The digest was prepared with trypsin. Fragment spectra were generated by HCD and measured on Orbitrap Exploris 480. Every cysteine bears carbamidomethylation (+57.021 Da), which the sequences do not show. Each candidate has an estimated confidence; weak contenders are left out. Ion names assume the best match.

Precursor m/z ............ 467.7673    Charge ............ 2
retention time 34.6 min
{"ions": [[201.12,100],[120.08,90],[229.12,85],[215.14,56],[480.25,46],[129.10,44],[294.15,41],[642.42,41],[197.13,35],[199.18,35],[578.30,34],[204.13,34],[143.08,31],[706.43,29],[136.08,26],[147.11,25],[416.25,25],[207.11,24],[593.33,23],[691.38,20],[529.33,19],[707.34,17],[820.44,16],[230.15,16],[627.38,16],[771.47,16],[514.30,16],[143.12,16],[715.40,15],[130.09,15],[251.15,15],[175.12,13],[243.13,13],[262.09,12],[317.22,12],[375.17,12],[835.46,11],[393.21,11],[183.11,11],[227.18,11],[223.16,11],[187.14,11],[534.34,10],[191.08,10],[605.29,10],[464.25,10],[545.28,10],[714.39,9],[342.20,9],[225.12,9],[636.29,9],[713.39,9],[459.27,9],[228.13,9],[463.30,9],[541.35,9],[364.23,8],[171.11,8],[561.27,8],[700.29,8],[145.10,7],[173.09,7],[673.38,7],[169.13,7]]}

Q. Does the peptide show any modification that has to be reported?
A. Yes. To be listed: oxidation on M7.

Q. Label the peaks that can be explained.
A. y1 at 147.11, y2 at 294.15, y3 at 393.21, y4 at 480.25, y5 at 593.33, y7 at 835.46, b2 at 229.12, b3 at 342.20, y1-H2O at 129.10, y1-NH3 at 130.09, y2-CH4SO at 230.15, y4-CH4SO at 416.25, y5-CH4SO at 529.33, y6-CH4SO at 642.42, y7-CH4SO at 771.47, a2 at 201.12

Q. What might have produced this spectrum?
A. VELISVM[Oxidation]K, probability 99%
Likely co-fragmented peptide: HILVAFDGSENAK, charge 3, m/z 467.58; its peaks: b2 at 251.15, b3 at 364.23, b4 at 463.30, b5 at 534.34, y6 at 605.29